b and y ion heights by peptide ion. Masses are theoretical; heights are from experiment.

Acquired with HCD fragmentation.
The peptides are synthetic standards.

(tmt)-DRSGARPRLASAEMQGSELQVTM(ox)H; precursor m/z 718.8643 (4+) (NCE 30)
156.077 ... 961 y1
303.112 ... 228 y2
345.197 ... 139 b1
404.160 ... 329 y3
436.749 ... 63 b6 2+
503.228 ... 228 y4
532.964 ... 291 b13 3+
576.644 ... 240 b14 3+
619.330 ... 658 b15 3+
631.287 ... 139 y5
638.337 ... 228 b16 3+
667.348 ... 202 b17 3+
710.362 ... 999 b18 3+
734.421 ... 51 b12 2+
744.371 ... 126 y6
748.057 ... 569 b19 3+
790.743 ... 734 b20 3+
798.942 ... 190 b13 2+
823.766 ... 278 b21 3+
857.448 ... 278 b22 3+
864.462 ... 202 b14 2+
906.460 ... 266 b23 3+
928.492 ... 89 b15 2+
1017.467 ... 101 y9
1065.040 ... 63 b18 2+

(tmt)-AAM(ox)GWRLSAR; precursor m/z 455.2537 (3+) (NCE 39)
175.119 ... 839 y1
223.640 ... 30 y4 2+
246.156 ... 140 y2
301.207 ... 330 b1
301.690 ... 90 y5 2+
333.188 ... 589 y3
372.244 ... 619 b2
394.730 ... 130 y6 2+
423.241 ... 440 y7 2+
446.272 ... 999 y4
459.745 ... 60 b6 2+
519.280 ... 100 b3
559.803 ... 70 b8 2+
576.301 ... 180 b4
595.321 ... 40 b9 2+

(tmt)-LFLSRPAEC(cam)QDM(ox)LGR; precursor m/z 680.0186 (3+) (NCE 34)
175.119 ... 320 y1
232.140 ... 80 y2
343.254 ... 260 b1
345.224 ... 70 y3
423.774 ... 519 b5 2+
490.323 ... 210 b2
492.260 ... 210 y4
507.819 ... 60 b7 2+
572.340 ... 260 b8 2+
596.758 ... 60 y10 2+
603.407 ... 220 b3
607.287 ... 30 y5
652.355 ... 130 b9 2+
690.439 ... 110 b4
716.384 ... 90 b10 2+
735.345 ... 30 y6
773.898 ... 999 b11 2+
847.416 ... 100 b12 2+
848.401 ... 100 y14 2+
895.376 ... 50 y7
903.958 ... 40 b13 2+
932.468 ... 50 b14 2+
1192.509 ... 40 y10

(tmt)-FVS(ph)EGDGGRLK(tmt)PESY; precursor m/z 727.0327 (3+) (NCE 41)
182.081 ... 70 y1
269.113 ... 80 y2
377.239 ... 410 b1
476.307 ... 150 b2
495.209 ... 170 y4
561.329 ... 20 y7 2+
589.840 ... 20 y8 2+
618.351 ... 999 y9 2+
675.864 ... 20 y10 2+
704.375 ... 90 y11 2+
768.896 ... 30 y12 2+
852.466 ... 100 y5
965.551 ... 40 y6
1235.695 ... 20 y9

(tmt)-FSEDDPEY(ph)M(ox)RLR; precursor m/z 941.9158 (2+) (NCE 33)
175.119 ... 70 y1
288.203 ... 40 y2
377.239 ... 120 b1
444.304 ... 20 y3
464.271 ... 40 b2
530.736 ... 20 y7 2+
593.313 ... 70 b3
708.340 ... 330 b4
753.800 ... 10 y11 2+
823.367 ... 999 b5
834.369 ... 30 y5
854.860 ... 10 b11 2+
1049.463 ... 50 b7
1060.465 ... 220 y7
1175.491 ... 60 y8
1290.518 ... 10 y9
1506.593 ... 20 y11

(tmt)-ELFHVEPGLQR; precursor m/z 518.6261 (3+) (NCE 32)
175.119 ... 100 y1
285.672 ... 80 y5 2+
303.178 ... 20 y2
359.213 ... 50 b1
378.716 ... 669 b4 2+
416.262 ... 10 y3
428.250 ... 130 b5 2+
468.257 ... 40 y8 2+
472.297 ... 170 b2
473.283 ... 70 y4
492.771 ... 250 b6 2+
541.298 ... 10 b7 2+
569.808 ... 30 b8 2+
570.336 ... 999 y5
619.365 ... 949 b3
690.380 ... 10 b10 2+
699.378 ... 450 y6
756.424 ... 230 b4
798.447 ... 300 y7
855.493 ... 30 b5
935.506 ... 30 y8
984.535 ... 30 b6

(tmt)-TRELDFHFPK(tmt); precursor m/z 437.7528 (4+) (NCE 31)
237.168 ... 330 y2 2+
310.702 ... 30 y3 2+
365.226 ... 10 b4 2+
376.276 ... 250 y1
376.871 ... 100 b7 3+
422.740 ... 609 b5 2+
425.894 ... 10 b8 3+
473.328 ... 999 y2
496.274 ... 490 b6 2+
564.804 ... 709 b7 2+
620.397 ... 60 y3
638.338 ... 30 b8 2+
844.473 ... 100 b5
991.541 ... 130 b6